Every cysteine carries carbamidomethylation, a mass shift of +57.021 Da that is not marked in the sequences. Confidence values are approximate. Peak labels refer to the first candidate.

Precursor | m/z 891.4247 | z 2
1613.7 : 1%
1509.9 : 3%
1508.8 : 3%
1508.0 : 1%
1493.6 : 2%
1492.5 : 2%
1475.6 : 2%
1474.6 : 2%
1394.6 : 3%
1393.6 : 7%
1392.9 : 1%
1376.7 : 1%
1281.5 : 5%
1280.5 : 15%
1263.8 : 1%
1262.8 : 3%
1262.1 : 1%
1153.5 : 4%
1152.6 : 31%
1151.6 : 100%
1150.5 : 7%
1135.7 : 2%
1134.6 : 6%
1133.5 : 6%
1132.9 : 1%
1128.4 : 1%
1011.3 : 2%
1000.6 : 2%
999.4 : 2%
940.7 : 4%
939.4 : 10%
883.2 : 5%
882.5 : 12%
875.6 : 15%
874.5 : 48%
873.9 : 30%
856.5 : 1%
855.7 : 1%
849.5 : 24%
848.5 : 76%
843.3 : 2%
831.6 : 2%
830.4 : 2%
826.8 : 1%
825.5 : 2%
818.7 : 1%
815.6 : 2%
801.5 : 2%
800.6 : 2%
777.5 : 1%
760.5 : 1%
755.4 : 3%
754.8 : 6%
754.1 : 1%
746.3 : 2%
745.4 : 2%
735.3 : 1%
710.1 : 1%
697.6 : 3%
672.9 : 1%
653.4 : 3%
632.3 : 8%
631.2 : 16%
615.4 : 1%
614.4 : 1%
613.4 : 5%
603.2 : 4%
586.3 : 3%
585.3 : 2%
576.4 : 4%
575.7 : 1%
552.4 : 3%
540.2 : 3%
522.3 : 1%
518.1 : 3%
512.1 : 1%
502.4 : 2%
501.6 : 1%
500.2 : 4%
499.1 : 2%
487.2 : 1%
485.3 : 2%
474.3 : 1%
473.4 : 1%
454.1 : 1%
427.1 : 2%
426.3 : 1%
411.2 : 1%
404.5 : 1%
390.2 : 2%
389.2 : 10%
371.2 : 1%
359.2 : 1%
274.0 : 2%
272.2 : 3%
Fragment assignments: y2-H2O 272.2; y3 or b3 389.2; b4 502.4; y4 552.4; y10++ 576.4; a5 603.2; b5-H2O 613.4; b5-H2O iso1 614.4; b5 631.2; b5 iso1 632.3; y5 653.4; y12++ 697.6; y13++ 754.8; b7 843.3; precursor-H2O++ 882.5; y8 939.4; y10-H2O 1133.5; y10 1151.6; y10 iso1 1152.6; y11 1280.5; y11 iso1 1281.5; y13 1508.8
Proposed peptide: CIDLEPDNATTYVHK(+6.02)
Match probability: 99%
Chemical formula: C70[13C]6H118N20O27S
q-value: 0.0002
Measured neutral mass: 1780.835 Da

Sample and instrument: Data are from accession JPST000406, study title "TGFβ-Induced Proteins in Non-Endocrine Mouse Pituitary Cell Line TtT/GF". Sample organism: Mus musculus. The sample: strain: TtT/GF; material: cultured cells; silac mix: vehicle (light) and TGFβ (heavy); fraction: fraction 5. Proteins were digested with trypsin. What were the spectra measured on? LTQ Orbitrap. Fragments were measured at unit resolution, so match them within 0.5 m/z.